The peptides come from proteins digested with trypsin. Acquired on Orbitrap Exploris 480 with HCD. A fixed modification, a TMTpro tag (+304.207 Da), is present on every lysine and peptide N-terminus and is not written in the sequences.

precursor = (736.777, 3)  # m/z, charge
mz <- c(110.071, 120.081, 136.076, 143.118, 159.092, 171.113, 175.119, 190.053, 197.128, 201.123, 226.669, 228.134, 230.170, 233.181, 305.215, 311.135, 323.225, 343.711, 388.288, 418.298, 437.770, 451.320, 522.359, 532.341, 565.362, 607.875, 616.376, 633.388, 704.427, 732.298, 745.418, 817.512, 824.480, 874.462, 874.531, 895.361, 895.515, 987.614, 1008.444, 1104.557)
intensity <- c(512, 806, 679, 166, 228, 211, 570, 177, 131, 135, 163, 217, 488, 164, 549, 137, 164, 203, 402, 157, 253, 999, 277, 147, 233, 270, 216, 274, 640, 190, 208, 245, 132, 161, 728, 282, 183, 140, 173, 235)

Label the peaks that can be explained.
* 451.320 = y1
* 522.359 = y2
* 824.480 = y6
* 895.515 = y7
* 532.341 = b2
* 633.388 = b3
* 704.427 = b4
* 817.512 = b5
* 874.531 = b6
* 987.614 = b7
* 305.215 = tag ion

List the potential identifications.
NLTALGLNLVASGGTAK
Estimated probability: 98%

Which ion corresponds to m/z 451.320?
Peak m/z 451.320 -> y1: the last residue (K), charge 1+.

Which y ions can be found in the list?
y1, y2, y6 and y7.

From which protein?
Bifunctional purine biosynthesis protein ATIC (ATIC, P31939), residues 23 to 39.

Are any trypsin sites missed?
None were missed.